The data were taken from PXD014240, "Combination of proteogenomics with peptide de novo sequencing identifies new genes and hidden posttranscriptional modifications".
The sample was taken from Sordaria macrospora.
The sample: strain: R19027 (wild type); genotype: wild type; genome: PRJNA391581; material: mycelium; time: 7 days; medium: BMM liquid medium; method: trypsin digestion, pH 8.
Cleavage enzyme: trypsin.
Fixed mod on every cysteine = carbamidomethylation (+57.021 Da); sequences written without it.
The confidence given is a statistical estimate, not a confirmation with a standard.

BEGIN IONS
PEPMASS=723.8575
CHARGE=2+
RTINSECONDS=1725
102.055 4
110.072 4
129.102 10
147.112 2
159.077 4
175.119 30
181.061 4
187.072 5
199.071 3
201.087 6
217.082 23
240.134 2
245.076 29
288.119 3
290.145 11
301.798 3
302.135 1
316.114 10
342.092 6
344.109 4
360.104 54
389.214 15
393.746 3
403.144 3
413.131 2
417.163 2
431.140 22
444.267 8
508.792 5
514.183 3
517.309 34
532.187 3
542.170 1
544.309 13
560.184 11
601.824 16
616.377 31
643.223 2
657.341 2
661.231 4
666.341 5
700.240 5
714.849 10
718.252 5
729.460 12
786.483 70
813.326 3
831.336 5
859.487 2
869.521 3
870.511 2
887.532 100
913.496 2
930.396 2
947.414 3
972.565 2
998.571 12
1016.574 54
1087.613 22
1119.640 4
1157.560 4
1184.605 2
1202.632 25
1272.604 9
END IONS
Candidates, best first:
1) DEDAETGLVKVDR 99%
Mods: none; Elemental formula: C59H99N17O25; Explained intensity: 93%; Bonds covered: 12 of 12; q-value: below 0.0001; From protein: Coatomer subunit gamma (SMACR_05435, A0A8S8ZPL8); Measured neutral mass: 1445.700 Da
Explained peaks: 102.055 (Imm-E), 159.077 (TG internal), 175.119 (y1), 187.072 (DA internal), 201.087 (AE internal), 217.082 (a2), 245.076 (b2), 288.119 (ETG internal), 290.145 (y2), 302.135 (AET internal), 316.114 (EDA internal), 342.092 (b3-H2O), 360.104 (b3), 389.214 (y3), 393.746 (y7++), 403.144 (a4), 413.131 (b4-H2O), 417.163 (DAET internal), 431.140 (b4), 444.267 (y8++), 508.792 (y9++), 517.309 (y4), 532.187 (a5), 542.170 (b5-H2O), 544.309 (y10++), 560.184 (b5), 601.824 (y11++), 616.377 (y5), 643.223 (b6-H2O), 657.341 (y12-H2O++), 661.231 (b6), 666.341 (y12++), 700.240 (b7-H2O), 714.849 (precursor-H2O++), 718.252 (b7), 729.460 (y6), 786.483 (y7), 813.326 (b8-H2O), 831.336 (b8), 869.521 (y8-H2O), 870.511 (y8-NH3), 887.532 (y8), 930.396 (b9), 998.571 (y9-H2O), 1016.574 (y9), 1087.613 (y10), 1157.560 (b11), 1202.632 (y11), 1272.604 (b12)